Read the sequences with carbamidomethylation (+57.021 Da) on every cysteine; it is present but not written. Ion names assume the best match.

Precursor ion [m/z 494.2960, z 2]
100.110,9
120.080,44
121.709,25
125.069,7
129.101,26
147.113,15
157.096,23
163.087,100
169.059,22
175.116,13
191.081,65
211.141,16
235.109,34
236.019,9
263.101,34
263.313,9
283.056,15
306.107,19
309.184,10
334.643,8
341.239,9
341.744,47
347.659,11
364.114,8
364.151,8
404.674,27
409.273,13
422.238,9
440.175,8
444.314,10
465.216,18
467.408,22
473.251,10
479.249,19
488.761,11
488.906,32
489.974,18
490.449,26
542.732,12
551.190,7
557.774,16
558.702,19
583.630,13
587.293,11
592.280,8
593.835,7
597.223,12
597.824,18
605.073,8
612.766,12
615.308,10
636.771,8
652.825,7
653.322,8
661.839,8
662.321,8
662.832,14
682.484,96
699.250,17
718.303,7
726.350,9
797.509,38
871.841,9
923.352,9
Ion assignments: 147.11 = y1 +K, 682.48 = y6, 341.74 = y6++, 797.51 = y7 +D, 191.08 = b1 +[Carbamyl]-F, 306.11 = b2 +D, 615.31 = b5 +PLV, 129.10 = y1-H2O, 163.09 = a1, 120.08 = imm. F
Putative peptide: [Carbamyl]-FDPLVILK
Assignment confidence: fairly confident
Mass error: -2.7 ppm; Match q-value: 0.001; Order taken from the database: P3-V5

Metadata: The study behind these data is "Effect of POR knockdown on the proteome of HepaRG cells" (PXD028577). This sample is of Homo sapiens origin. Conditions of this sample: strain: HepaRG; material: differentiated HepaRG cells. The peptides come from proteins digested with trypsin. Spectra were acquired on 6550 iFunnel Q-TOF LC/MS.